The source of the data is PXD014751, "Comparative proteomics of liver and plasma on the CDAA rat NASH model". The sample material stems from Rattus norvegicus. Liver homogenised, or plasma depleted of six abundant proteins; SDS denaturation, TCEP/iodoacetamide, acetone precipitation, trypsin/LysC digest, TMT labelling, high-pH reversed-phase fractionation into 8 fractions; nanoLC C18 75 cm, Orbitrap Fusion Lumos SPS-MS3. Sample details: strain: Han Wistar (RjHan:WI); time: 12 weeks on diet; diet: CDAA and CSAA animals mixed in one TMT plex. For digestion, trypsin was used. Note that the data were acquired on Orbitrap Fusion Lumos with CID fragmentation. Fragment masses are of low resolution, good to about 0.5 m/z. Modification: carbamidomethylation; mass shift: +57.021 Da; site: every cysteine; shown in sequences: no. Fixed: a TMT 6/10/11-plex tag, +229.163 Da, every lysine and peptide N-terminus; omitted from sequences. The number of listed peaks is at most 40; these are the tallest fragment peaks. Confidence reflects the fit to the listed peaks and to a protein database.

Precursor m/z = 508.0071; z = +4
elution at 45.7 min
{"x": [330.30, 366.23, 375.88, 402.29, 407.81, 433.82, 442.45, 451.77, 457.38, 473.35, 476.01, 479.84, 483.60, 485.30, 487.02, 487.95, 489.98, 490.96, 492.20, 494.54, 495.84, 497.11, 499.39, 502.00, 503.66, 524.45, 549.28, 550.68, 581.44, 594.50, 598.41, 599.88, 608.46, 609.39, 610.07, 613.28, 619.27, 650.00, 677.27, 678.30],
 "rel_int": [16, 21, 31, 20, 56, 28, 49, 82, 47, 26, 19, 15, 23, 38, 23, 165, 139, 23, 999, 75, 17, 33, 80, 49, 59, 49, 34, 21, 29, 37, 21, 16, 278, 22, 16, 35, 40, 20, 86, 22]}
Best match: SREEASGTPAHQM[Oxidation]NLR (confidence 0.99)
Mods: oxidation on M13 | Elemental formula: C79[13C]4H138N27[15N]O29S | Monoisotopic mass: 2028.0010 Da | Mass error: -0.8 ppm | Explained intensity: 53% | Protein match: FERM domain containing kindlin 2 (Fermt2, A0A8I6G699) | Location: 656-671 | Species: Rattus norvegicus | Order not shown by the fragments: S1-R2, E3-T8, P9-A10, M13-R16
Interpreted peaks:
549.28  y4
677.27  y5
492.20  y8++
473.35  b2
608.46  b10++
451.77  b11+++
678.30  y5 iso1